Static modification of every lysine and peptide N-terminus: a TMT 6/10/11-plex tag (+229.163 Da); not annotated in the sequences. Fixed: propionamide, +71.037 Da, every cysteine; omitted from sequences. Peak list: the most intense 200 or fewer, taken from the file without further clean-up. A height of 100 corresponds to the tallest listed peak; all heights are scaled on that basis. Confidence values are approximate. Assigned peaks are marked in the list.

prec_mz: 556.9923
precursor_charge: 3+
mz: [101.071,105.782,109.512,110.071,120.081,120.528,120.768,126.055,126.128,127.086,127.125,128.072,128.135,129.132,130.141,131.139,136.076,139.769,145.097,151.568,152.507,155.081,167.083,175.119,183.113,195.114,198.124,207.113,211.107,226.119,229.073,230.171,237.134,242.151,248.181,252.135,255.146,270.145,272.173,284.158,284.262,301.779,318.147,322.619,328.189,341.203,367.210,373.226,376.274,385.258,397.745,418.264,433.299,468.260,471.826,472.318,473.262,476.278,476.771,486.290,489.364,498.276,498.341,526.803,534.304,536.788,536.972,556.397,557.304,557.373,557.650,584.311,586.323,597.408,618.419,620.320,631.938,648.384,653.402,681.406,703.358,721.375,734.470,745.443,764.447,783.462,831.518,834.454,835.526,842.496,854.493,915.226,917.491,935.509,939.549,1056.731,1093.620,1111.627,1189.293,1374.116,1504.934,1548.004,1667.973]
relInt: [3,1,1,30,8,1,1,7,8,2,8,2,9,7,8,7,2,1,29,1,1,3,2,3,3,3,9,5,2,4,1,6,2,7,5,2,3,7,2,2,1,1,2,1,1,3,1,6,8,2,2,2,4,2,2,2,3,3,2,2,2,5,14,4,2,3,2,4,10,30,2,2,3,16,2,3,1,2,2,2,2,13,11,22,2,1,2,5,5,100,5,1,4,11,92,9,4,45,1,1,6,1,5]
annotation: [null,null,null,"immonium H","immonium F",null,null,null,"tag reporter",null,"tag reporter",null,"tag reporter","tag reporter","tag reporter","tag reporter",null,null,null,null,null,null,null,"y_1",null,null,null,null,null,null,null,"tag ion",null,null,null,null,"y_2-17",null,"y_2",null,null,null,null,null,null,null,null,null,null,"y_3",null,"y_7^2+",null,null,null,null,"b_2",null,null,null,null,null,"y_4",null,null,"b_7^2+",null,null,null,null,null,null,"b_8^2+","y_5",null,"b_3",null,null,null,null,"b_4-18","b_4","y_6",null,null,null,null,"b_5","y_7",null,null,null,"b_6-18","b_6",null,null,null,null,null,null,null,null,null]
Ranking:
- NEFTITHVLIPR (near certain, 99%)
Molecular formula: C74[13C]4H126N19[15N]O20
Calculated monoisotopic mass: 1667.9562 Da
Cleavages seen: 10 of 11
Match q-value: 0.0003
Protein: STAM-binding protein (Stambp, Q9CQ26)
Residues: 292-303
Precursor neutral mass: 1667.955 Da

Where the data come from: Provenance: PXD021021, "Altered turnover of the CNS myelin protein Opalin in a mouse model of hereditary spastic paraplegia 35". The specimen is from Mus musculus. Sample details: material: brain myelin; mixed conditions: wild type and FA2H knockout at 6, 13 and 17 months. The protease here was trypsin. Spectrometer: LTQ Orbitrap Velos. Multiply charged fragments may be listed at their singly charged m/z, since the data were charge-deconvoluted.